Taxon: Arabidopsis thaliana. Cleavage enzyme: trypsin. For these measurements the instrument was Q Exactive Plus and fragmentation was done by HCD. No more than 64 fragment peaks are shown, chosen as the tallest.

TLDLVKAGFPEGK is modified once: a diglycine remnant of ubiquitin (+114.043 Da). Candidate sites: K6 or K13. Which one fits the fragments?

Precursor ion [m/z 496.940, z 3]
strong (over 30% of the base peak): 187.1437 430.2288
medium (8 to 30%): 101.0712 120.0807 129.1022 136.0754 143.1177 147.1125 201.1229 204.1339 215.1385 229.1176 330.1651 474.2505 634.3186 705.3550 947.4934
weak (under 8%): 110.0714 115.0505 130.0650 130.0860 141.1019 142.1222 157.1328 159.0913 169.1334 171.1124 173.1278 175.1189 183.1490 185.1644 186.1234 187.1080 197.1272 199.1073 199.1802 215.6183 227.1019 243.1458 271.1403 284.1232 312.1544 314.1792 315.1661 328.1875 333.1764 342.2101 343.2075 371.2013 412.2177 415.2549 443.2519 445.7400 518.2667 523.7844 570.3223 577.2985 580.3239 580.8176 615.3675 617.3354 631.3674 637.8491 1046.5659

K6 is the modified position, so the peptide reads TLDLVK[+114.0429]AGFPEGK. Checked against y4 at 430.2288, y6 at 634.3186 and y7 at 705.3550: K6 fits, no fit for K13.

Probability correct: 99%
Assigned peaks: {"120.08": "imm. F", "129.10": "y1-H2O", "130.09": "y1-NH3", "147.11": "y1", "186.12": "y2-H2O", "187.11": "y2-NH3", "187.14": "a2", "197.13": "b2-H2O", "199.11": "int. PE-CO", "201.12": "int. LD-CO", "204.13": "y2", "215.14": "b2", "215.62": "y4^2", "227.10": "int. PE", "229.12": "int. LD", "284.12": "int. PEG", "312.15": "b3-H2O", "314.18": "int. K[+114.0429]A", "315.17": "y3-H2O", "328.19": "int. DLV", "330.17": "b3", "333.18": "y3", "342.21": "int. VK[+114.0429]", "371.20": "int. K[+114.0429]AG", "412.22": "y4-H2O", "415.25": "a4", "430.23": "y4", "443.25": "b4", "474.25": "y8^2", "523.78": "y9^2", "570.32": "int. DLVK[+114.0429]", "577.30": "y5", "580.32": "y10^2", "634.32": "y6", "705.36": "y7", "947.49": "y8", "1046.57": "y9"}